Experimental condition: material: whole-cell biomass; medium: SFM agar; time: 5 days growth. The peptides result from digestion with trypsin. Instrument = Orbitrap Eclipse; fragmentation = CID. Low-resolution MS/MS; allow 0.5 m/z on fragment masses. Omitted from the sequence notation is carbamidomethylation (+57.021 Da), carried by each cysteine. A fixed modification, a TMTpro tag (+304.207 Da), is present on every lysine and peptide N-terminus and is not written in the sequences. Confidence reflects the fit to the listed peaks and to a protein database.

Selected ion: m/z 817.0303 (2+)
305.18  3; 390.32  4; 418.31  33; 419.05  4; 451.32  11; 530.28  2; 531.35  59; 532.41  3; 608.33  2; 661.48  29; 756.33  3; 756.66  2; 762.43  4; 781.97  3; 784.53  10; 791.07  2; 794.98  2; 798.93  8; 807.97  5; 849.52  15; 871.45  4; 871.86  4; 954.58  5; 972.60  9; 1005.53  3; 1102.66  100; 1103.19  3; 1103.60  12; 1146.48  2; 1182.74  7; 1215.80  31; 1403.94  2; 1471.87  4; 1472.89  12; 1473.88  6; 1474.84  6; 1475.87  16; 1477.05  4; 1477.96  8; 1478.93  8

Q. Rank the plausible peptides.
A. LLPGVSTPLK
Assignment confidence: very strong, 99%

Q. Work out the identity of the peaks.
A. {"390.32": "a_1", "418.31": "b_1", "451.32": "y_1", "531.35": "b_2", "532.41": "b_2 M+1", "608.33": "y_9(2+)", "661.48": "y_3", "762.43": "y_4", "784.53": "b_5", "807.97": "prec-H2O(2+)", "849.52": "y_5", "871.45": "b_6", "954.58": "b_7-H2O", "972.60": "b_7", "1005.53": "y_7", "1102.66": "y_8", "1182.74": "b_9", "1215.80": "y_9"}

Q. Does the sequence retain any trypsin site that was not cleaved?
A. Count: 0.

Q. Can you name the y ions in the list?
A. y1, y3, y4, y5, y7, y8 and y9.

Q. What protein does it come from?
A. 3-isopropylmalate dehydrogenase (leuB, A0A291QGM3), residues 111 to 120.

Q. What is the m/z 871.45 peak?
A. The peak at m/z 871.45 is the ion b_6, which here means the first 6 residues (LLPGVS), charge 1+.